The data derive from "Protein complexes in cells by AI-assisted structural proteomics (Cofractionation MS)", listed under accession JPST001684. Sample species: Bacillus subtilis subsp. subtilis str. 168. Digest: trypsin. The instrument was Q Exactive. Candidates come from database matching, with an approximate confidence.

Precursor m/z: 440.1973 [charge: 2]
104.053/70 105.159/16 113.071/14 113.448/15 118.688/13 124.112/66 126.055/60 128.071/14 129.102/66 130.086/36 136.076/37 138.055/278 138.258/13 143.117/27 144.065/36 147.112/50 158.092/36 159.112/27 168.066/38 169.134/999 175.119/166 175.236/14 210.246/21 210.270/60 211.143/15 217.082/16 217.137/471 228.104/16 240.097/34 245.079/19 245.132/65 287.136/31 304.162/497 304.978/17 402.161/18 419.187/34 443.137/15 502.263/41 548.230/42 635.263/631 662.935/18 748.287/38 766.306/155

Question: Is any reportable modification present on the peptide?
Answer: Modifications to report: none.

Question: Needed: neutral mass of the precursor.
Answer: 878.380 Da = 2 × (m/z − 1.00728).

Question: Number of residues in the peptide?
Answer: Length: 7 residues.

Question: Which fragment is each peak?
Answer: 175.119 is y1, 304.162 is y2, 419.187 is y3, 548.230 is y4, 635.263 is y5, 766.306 is y6, 245.132 is b2, 158.092 is y1-NH3, 287.136 is y2-NH3, 402.161 is y3-NH3, 748.287 is y6-H2O, 217.137 is a2, 217.082 is SE internal, 104.053 is Imm-M

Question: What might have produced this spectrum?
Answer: LMSEDER (0.99)

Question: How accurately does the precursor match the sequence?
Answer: Error -0.4 ppm vs. calculated m/z 440.1975.